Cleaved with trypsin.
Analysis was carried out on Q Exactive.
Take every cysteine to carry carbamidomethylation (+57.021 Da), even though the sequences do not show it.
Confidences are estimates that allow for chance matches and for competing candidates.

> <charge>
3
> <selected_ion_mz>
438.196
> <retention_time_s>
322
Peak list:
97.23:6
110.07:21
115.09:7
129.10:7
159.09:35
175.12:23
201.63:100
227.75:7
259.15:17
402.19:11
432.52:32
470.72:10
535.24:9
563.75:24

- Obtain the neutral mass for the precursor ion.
  Mass (neutral) 1311.566 Da, computed as (m/z − 1.00728) × 3.

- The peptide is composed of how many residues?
  Residue count: 12.

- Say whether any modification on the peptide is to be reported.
  No.

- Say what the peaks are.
  imm. H 110.07, imm. W 159.09, y1 175.12, y3^2 201.63, y4^2 259.15, y8^2 402.19, p-17^3 432.52, y9^2 470.72, y10^2 535.24, y11^2 563.75

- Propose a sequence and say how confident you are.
  WGEHGGGDDARR (0.99)

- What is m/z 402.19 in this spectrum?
  m/z 402.19, ion y8^2, the last 8 residues (GGGDDARR), charge 2+.

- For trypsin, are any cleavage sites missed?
  1 in total, after R11.

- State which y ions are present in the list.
  y1, y3, y4, y8, y9, y10 and y11.

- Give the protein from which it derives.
  Tetratricopeptide repeat protein (MXAN_5319, Q1D1K3), residues 384 to 395.